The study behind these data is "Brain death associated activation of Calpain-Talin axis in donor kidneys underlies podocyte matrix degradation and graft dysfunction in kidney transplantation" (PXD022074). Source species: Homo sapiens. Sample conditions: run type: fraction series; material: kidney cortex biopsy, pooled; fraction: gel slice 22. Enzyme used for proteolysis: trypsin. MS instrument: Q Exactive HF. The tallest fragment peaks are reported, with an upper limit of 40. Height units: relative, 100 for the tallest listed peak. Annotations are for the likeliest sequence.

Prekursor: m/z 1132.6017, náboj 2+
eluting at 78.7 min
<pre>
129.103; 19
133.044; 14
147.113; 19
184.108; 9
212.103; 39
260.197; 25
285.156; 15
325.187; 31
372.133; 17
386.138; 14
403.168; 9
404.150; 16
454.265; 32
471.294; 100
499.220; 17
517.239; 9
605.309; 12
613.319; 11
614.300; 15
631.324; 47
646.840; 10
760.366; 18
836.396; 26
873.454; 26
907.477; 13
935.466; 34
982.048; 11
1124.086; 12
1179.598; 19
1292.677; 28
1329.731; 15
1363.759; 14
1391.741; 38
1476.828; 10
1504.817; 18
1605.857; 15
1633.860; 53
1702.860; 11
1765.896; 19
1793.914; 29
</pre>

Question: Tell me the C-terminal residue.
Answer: That is lysine (K).

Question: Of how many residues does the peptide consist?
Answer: 18 residues long.

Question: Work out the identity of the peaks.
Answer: 147.113 (y1), 260.197 (y2), 471.294 (y4), 631.324 (y5), 760.366 (y6), 873.454 (y7), 1329.731 (y11), 404.150 (b3), 517.239 (b4), 836.396 (b6), 935.466 (b7), 1179.598 (b9), 1292.677 (b10), 646.840 (b10^2), 1391.741 (b11), 1504.817 (b12), 1633.860 (b13), 1793.914 (b14), 129.103 (y1-18), 454.265 (y4-17), 614.300 (y5-17), 386.138 (b3-18), 499.220 (b4-18), 907.477 (a7), 1476.828 (a12), 1765.896 (a14), 1124.086 (precursor-17^2), 184.108 (internal PN-28), 212.103 (internal PN), 325.187 (internal PNL), 372.133 (internal C[Carbamidomethyl]PN), 403.168 (internal LEC[Carbamidomethyl]), 133.044 (immonium C(cam))

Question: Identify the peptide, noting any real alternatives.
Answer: [Acetyl]-METLYRVPFLVLEC[Carbamidomethyl]PNLK
Conf.: fairly confident

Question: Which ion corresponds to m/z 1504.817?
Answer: m/z 1504.817 = b12; the first 12 residues (METLYRVPFLVL), charge 1+.